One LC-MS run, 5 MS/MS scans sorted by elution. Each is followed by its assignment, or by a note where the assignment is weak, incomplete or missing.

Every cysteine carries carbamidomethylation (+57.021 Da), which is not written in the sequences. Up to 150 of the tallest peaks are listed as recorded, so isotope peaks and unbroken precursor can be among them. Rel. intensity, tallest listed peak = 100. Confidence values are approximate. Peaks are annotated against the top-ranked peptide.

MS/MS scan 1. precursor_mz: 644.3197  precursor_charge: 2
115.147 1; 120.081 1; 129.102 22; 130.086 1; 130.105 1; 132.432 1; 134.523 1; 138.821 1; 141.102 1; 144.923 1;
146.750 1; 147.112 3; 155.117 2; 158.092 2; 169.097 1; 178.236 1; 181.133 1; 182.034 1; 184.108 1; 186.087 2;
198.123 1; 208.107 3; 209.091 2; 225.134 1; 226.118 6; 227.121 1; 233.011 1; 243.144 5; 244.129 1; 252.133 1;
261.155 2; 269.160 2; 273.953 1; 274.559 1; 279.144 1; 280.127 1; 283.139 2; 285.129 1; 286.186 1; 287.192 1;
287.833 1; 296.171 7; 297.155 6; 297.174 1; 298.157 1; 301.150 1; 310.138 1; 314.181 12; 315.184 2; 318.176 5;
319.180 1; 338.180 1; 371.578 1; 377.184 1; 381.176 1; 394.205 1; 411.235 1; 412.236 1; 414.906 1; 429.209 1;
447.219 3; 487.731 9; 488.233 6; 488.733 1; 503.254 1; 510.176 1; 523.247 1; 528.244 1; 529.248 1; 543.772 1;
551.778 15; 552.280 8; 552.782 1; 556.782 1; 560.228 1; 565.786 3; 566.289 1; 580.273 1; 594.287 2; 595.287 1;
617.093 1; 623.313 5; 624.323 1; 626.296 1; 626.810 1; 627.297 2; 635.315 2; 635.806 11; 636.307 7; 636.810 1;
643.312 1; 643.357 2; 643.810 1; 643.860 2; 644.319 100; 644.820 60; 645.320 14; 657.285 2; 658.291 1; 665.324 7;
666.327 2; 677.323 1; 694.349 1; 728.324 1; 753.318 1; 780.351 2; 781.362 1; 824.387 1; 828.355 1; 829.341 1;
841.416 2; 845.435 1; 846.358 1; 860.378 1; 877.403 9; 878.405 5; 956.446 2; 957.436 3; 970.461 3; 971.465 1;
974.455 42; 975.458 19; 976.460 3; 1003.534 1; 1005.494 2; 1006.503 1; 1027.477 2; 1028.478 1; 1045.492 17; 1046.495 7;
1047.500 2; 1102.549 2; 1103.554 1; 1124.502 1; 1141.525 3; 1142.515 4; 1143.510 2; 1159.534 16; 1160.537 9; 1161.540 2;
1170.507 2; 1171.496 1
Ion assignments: no ion series assigned
Rank 1: not identified

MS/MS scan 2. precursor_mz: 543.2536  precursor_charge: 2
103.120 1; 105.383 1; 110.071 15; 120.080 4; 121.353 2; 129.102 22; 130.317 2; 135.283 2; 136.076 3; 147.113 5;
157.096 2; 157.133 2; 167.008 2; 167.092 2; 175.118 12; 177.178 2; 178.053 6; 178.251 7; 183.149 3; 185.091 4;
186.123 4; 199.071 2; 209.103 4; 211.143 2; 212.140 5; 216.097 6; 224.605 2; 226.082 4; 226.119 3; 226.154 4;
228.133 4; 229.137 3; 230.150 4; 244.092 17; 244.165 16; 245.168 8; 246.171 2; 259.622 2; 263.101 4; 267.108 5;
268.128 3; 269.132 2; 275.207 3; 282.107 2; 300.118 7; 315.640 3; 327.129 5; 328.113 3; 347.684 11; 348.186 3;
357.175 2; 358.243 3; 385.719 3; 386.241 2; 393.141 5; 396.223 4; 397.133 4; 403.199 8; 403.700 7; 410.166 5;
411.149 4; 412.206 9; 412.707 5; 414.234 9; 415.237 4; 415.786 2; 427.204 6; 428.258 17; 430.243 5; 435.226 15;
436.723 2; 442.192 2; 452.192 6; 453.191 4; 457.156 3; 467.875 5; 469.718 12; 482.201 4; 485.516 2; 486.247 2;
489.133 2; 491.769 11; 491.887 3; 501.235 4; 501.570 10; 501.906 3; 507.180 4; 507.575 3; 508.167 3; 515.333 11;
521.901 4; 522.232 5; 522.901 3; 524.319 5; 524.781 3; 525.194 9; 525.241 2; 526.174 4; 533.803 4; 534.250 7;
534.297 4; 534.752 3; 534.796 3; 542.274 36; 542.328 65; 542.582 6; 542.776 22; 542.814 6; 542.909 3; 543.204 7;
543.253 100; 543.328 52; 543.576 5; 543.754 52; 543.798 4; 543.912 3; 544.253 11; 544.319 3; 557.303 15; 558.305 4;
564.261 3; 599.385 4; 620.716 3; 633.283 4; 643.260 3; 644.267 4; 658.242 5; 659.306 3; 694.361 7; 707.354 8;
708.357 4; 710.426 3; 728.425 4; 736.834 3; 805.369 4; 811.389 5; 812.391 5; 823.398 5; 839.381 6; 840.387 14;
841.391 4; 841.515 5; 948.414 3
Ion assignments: 175.118 y1 | 428.258 y4 | 557.303 y5 | 694.361 y6 | 347.684 y6^2 | 823.398 y7 | 412.206 y7^2 | 469.718 y8^2 | 263.101 b2 | 658.242 b5 | 403.199 y7-18^2 | 534.250 prec-18^2 | 543.253 prec^2 | 110.071 imm. H | 120.080 imm. F | 348.186 y6^2 13C | 403.700 y7-18^2 13C | 412.707 y7^2 13C | 534.752 prec-18^2 13C | 543.754 prec^2 13C | 544.253 prec^2 13C2 | 558.305 y5 13C
Rank 1: FDEHEGPVR
Match confidence: very likely, 85%
Could also be: none of these, long shot, 15%

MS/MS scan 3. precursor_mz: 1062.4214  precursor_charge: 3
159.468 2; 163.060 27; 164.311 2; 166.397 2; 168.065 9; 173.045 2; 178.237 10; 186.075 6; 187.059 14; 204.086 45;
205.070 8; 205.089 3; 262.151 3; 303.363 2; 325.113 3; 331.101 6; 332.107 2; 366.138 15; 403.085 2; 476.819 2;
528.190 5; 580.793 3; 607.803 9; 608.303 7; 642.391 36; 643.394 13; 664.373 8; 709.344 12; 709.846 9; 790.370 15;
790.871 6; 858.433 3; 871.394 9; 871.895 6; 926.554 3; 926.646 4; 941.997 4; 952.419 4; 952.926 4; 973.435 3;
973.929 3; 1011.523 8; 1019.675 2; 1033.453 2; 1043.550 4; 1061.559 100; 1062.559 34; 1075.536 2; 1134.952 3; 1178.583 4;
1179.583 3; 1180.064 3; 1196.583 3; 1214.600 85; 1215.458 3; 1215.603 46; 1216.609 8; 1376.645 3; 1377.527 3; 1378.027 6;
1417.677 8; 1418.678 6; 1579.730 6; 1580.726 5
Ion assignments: no ion series assigned
Rank 1: no confident match

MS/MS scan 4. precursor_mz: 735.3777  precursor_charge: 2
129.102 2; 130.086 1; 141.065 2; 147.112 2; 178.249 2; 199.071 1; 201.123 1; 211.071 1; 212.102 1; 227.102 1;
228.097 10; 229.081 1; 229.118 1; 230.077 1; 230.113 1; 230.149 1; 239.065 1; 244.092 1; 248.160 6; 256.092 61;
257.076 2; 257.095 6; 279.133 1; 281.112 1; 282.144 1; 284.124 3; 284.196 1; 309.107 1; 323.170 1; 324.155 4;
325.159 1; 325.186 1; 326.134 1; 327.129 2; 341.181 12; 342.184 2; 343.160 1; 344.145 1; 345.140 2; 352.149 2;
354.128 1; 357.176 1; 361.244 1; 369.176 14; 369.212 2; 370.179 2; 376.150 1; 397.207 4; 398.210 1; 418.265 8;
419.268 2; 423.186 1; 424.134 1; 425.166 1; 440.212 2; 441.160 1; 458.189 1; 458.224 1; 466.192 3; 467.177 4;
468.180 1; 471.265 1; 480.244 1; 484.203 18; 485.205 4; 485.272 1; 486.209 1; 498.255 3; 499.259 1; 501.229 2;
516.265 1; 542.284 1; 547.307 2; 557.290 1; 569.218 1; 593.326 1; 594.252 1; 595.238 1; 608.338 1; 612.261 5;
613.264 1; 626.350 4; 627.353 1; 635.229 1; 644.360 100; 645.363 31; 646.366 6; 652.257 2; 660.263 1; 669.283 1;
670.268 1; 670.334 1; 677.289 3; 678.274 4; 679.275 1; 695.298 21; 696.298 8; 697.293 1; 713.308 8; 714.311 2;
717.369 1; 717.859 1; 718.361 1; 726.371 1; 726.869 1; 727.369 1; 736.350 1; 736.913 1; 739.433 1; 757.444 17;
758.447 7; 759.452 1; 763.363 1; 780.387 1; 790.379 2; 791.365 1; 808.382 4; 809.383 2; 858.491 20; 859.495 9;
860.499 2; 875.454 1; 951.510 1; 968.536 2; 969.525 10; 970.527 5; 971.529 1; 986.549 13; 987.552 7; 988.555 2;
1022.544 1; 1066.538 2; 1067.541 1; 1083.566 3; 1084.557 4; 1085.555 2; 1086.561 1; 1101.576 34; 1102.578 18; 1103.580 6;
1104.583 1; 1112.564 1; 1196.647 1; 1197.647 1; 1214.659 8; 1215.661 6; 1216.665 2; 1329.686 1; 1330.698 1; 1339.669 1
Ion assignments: no ion series assigned
Rank 1: no peptide assigned

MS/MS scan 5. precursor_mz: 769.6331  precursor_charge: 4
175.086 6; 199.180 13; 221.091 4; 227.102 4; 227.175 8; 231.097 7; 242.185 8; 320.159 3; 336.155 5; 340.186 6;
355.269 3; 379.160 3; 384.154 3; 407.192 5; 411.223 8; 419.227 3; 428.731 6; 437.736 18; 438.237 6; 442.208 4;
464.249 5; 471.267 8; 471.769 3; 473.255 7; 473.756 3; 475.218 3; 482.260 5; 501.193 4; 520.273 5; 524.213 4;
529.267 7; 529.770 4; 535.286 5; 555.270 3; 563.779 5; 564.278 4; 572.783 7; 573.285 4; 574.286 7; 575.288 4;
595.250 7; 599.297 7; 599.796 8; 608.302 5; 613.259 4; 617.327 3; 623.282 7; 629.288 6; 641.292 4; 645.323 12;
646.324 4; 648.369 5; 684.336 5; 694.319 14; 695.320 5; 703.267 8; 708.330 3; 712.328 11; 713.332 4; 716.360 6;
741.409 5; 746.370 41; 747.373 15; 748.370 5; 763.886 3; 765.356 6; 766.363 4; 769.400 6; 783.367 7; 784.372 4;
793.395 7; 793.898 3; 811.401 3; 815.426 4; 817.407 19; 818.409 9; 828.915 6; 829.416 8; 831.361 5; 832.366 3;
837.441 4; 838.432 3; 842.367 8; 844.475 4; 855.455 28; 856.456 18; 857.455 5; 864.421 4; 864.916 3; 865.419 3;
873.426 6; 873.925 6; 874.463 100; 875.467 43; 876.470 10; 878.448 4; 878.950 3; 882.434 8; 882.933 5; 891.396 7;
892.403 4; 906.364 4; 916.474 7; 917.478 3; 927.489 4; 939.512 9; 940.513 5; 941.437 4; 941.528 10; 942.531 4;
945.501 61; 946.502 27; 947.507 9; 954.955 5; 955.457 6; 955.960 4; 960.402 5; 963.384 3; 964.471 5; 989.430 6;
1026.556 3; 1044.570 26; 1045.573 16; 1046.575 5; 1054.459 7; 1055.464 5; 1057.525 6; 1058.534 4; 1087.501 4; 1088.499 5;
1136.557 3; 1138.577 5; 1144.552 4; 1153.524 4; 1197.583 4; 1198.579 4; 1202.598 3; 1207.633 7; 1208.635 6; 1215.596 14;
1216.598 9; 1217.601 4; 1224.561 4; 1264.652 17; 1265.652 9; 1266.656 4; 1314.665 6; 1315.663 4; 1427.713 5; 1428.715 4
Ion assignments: no ion series assigned
Rank 1: not identified

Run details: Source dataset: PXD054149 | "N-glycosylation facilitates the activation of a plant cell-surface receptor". The specimen is from Arabidopsis thaliana. Sample details: material: seedlings, MIK2-HA gel band; genotype: 35S::MIK2-HA overexpression; time: 2 weeks; medium: 1/2 MS plates; extract: anti-HA immunoprecipitation, in-gel trypsin digest. The peptides result from digestion with trypsin. Fragmentation was carried out by HCD, with Orbitrap Fusion Lumos as the instrument.